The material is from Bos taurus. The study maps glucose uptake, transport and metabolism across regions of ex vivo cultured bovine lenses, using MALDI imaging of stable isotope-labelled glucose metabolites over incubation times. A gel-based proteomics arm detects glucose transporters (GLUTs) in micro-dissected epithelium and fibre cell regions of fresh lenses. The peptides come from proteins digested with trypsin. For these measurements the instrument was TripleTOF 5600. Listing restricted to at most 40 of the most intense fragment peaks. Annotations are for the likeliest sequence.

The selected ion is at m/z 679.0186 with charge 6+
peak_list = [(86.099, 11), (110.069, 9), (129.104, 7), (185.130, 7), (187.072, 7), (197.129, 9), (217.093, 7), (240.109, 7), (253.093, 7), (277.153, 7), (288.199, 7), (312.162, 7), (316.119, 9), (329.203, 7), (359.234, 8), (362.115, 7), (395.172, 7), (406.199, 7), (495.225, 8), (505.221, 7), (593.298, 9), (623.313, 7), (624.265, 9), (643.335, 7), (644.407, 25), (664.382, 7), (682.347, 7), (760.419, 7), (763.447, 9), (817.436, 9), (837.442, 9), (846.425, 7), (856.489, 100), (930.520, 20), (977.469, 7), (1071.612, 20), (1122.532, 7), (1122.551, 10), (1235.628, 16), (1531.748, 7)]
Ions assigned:
| m/z | ion |
|---|---|
| 288.199 | y2 |
| 359.234 | y3 |
| 644.407 | y6 |
| 856.489 | y8 |
| 1071.612 | y10 |
| 1531.748 | y14 |
| 623.313 | b5 |
| 312.162 | b5(2+) |
| 1122.551 | b9 |
| 1235.628 | b10 |
| 682.347 | b11(2+) |
| 253.093 | internal HD |
| 86.099 | imm(L/I) |
| 110.069 | imm(H) |
Ranked matches: {"KLHDEEIQELQAQIQEQHVQIDMDVSKPDLTAALR": 0.90}
Modified residues: none | Formula: C174H286N50O60S | Error: +2.3 ppm | Explained intensity: 54% | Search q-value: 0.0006